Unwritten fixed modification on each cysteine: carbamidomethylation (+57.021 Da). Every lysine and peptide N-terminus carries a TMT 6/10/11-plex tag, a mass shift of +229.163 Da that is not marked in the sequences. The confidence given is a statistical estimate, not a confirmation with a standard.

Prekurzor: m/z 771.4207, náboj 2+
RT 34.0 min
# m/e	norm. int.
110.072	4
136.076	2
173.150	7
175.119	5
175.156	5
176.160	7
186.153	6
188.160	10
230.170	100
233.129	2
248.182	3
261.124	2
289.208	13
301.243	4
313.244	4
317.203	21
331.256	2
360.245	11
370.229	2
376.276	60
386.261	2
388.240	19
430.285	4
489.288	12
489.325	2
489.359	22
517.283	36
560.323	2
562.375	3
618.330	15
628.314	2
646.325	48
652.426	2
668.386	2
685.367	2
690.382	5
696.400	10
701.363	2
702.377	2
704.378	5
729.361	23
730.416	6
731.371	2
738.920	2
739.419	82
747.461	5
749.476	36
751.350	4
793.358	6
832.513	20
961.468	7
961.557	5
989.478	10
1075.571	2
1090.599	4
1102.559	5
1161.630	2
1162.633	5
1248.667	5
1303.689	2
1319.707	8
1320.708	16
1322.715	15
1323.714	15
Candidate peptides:
- SAEEM[+15.9949]PYLK [high, 99%]
Modified residues: oxidation on M5
Error: +3.6 ppm
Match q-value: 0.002
Precursor neutral mass: 1540.827 Da
What each peak is:
136.076 imm Y
230.170 tag ion
289.208 a_1
317.203 b_1
360.245 a_2
370.229 b_2-H2O
376.276 y_1
388.240 b_2
489.288 a_3
489.359 y_2
517.283 b_3
618.330 a_4
628.314 b_4-H2O
646.325 b_4
652.426 y_3
729.361 b_5-CH4SO
739.419 prec-CH4SO^2+
749.476 y_4
793.358 b_5
832.513 y_5-CH4SO
961.557 y_6-CH4SO
989.478 b_7-CH4SO
1090.599 y_7-CH4SO
1102.559 b_8-CH4SO
1161.630 y_8-CH4SO

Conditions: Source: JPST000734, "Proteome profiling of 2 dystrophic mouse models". This sample is of Mus musculus origin. Sample details: strain: C57BL/6 background; material: tibialis anterior muscle; health: mixed: healthy and Duchenne muscular dystrophy models; time: 16 weeks of age; multiplexed genotypes: wild type, mdx, mdx52 (3 mice each); fraction: IEF fraction 48. Protease for the digest: trypsin. Acquisition details: instrument Q Exactive, fragmentation HCD.